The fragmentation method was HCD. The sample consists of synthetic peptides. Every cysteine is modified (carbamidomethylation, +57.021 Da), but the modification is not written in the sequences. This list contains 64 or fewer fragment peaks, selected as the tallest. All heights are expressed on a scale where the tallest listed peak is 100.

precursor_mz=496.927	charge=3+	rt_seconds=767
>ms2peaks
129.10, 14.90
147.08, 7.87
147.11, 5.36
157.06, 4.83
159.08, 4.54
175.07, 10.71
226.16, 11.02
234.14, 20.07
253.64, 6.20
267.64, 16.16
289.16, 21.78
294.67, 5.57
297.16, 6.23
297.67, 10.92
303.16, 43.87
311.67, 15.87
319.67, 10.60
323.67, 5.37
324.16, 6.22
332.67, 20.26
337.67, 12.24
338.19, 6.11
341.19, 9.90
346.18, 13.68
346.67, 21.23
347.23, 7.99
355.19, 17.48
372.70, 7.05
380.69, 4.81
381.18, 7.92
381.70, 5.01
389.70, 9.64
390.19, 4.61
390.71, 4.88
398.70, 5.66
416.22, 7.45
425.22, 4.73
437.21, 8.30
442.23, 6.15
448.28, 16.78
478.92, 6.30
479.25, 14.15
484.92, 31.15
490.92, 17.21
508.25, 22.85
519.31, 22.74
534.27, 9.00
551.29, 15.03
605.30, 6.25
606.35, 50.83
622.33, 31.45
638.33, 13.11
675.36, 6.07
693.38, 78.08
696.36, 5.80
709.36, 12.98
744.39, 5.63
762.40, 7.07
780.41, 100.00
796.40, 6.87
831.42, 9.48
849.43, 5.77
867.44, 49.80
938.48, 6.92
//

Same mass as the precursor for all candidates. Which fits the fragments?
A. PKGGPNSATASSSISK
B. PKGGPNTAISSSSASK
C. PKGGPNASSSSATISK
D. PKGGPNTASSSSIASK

C - PKGGPNASSSSATISK.

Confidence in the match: 0.99
Fragment annotation: 147.11 [y1]; 234.14 [y2]; 347.23 [y3]; 448.28 [y4]; 519.31 [y5]; 606.35 [y6]; 693.38 [y7]; 780.41 [y8]; 390.71 [y8^2+]; 867.44 [y9]; 938.48 [y10]; 696.36 [y15^2+]; 226.16 [b2]; 551.29 [b6]; 622.33 [b7]; 311.67 [b7^2+]; 709.36 [b8]; 355.19 [b8^2+]; 796.40 [b9]; 398.70 [b9^2+]; 129.10 [y1-H2O]; 294.67 [y6-H2O^2+]; 675.36 [y7-H2O]; 338.19 [y7-H2O^2+]; 762.40 [y8-H2O]; 381.70 [y8-H2O^2+]; 849.43 [y9-H2O]; 425.22 [y9-H2O^2+]; 534.27 [b6-NH3]; 267.64 [b6-NH3^2+]; 605.30 [b7-NH3]; 303.16 [b7-NH3^2+]; 346.18 [b8-H2O^2+]; 346.67 [b8-NH3^2+]; 389.70 [b9-H2O^2+]; 390.19 [b9-NH3^2+]; 490.92 [parent-H2O^3+]; 147.08 [int SS-CO]; 157.06 [int SS-H2O]; 159.08 [int AS]; 175.07 [int SS]